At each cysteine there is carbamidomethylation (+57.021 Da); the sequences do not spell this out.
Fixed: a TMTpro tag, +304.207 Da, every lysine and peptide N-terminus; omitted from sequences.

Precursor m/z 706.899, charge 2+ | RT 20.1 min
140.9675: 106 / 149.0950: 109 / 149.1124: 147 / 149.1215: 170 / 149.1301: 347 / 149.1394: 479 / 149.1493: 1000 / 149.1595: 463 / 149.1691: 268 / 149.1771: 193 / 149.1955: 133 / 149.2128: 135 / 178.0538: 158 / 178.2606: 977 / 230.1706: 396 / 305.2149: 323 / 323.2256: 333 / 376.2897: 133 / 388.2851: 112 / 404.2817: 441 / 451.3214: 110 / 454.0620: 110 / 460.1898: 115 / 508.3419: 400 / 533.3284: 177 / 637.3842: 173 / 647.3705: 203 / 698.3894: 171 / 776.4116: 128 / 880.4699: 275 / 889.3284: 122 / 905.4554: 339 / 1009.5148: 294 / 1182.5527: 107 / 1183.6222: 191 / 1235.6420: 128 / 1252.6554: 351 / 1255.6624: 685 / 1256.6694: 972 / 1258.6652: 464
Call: VENEEGK
Reliability: confident
Modifications: only the fixed ones
Elemental formula: C48[13C]14H103N11[15N]4O21
Monoisotopic mass: 1411.7804 Da
Intensity explained: 27%
Protein: Activator of 90 kDa heat shock protein ATPase homolog 1 (Ahsa1, Q8BK64)
Species: Mus musculus
Observed mass: 1411.783 Da
Ion assignments: 451.3214 = y1, 508.3419 = y2, 637.3842 = y3, 880.4699 = y5, 1009.5148 = y6, 404.2817 = b1, 533.3284 = b2, 647.3705 = b3, 776.4116 = b4, 905.4554 = b5, 376.2897 = a1, 698.3894 = precursor-NH3²⁺, 305.2149 = cleaved tag

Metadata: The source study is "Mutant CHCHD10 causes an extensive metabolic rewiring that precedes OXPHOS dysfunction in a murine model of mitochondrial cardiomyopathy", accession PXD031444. Derived from Mus musculus. The enzyme used for digestion was trypsin. Peptides were fragmented with HCD and the spectra were recorded on Orbitrap Fusion Lumos.